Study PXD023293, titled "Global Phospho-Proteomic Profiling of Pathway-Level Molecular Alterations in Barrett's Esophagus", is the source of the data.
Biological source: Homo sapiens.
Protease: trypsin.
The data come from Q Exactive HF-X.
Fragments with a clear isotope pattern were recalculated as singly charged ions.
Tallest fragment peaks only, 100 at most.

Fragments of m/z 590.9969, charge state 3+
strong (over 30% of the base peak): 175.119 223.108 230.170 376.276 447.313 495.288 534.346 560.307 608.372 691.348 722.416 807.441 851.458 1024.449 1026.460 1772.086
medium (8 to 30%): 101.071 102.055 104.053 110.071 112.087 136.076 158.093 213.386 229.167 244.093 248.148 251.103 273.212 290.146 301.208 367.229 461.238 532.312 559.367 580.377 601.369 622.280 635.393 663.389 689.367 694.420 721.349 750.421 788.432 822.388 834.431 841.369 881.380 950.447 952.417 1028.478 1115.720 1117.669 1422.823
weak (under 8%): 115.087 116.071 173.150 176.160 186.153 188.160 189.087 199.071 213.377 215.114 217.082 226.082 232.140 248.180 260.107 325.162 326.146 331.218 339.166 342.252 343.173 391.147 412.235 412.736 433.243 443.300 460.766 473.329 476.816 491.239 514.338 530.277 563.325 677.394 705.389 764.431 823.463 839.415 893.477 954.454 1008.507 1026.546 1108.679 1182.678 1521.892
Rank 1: (+229.16)-HQLNELGSESAK(+229.16) (0.99)
Mass error: +0.6 ppm | Cleavages seen: 11 of 11 | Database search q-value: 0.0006 | Protein match: Nipped-B-like protein (NIPBL, Q6KC79) | Location: 1236-1247 | Organism: Homo sapiens | Order taken from the database: none
Explained peaks: 230.170 cleaved tag; 851.458 b5; 722.416 b4; 534.346 y3; 376.276 y1; 495.288 b2; 447.313 y2; 807.441 y6; 608.372 b3; 367.229 b1; 248.148 b2 2+; 580.377 a3; 110.071 immonium H; 102.055 immonium E; 750.421 y5; 101.071 immonium Q; 663.389 y4; 834.431 b5-NH3; 694.420 a4; 823.463 a5; 705.389 b4-NH3; 460.766 y7 2+